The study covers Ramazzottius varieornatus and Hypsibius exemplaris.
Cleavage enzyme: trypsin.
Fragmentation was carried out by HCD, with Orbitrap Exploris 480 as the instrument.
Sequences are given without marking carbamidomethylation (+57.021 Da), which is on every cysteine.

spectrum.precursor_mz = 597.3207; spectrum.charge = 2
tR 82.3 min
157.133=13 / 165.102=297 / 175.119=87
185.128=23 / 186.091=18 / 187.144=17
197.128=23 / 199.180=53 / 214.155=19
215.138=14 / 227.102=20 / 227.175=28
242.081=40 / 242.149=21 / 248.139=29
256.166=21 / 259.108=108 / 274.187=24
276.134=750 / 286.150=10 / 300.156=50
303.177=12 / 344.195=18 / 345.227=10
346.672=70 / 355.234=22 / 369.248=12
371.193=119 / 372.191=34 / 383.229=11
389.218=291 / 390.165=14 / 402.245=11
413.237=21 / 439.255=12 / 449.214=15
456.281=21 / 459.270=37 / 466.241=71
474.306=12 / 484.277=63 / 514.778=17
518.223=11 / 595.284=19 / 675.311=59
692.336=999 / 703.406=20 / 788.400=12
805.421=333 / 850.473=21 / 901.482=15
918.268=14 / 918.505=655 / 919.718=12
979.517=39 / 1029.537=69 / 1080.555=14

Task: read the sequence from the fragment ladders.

Precursor (2+) at m/z 597.3207: neutral mass 1192.627 Da.

y ladder as read from the C-terminus, with water plus a proton (19.018) as the base:
y1 175.119: +156.101 = R
y2 303.177: +128.058 = Q
y3 466.241: +163.064 = Y
y4 595.284: +129.043 = E
y5 692.336: +97.052 = P
y6 805.421: +113.085 = L/I
y7 918.505: +113.084 = L/I
Beyond the last y ion, up to the whole peptide (MH+): 275.13 = possibly F + Q, or K + M(+15.99)

Reading the b ions from the N-terminus, with a proton (1.007) as the start:
b2 276.134: +275.127 = possibly F + Q, or K + M(+15.99)
b3 389.218: +113.084 = L/I

What the steps support is [275.127 Da]LLPEYQR; they leave the rest open. Leu and Ile weigh the same, so both are written L.

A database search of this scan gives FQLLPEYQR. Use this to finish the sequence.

- FQ: calculated 275.127, observed 275.127
Its calculated mass is 1192.624 Da, and the precursor gives 1192.627.

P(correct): 99%
Annotation:
  175.12 y1
  303.18 y2
  466.24 y3
  595.28 y4
  692.34 y5
  346.67 y5^2+
  805.42 y6
  918.51 y7
  276.13 b2
  389.22 b3
  286.15 y2-NH3
  449.21 y3-NH3
  675.31 y5-NH3
  788.40 y6-NH3
  901.48 y7-NH3
  1029.54 y8-NH3
  514.78 y8-H2O^2+
  259.11 b2-NH3
  372.19 b3-NH3
  248.14 a2
  199.18 int. LL-CO
  214.16 int. QL-CO
  227.10 int. PE
  227.18 int. LL
  242.15 int. QL
  355.23 int. QLL
  390.17 int. PEY
  518.22 int. PEYQ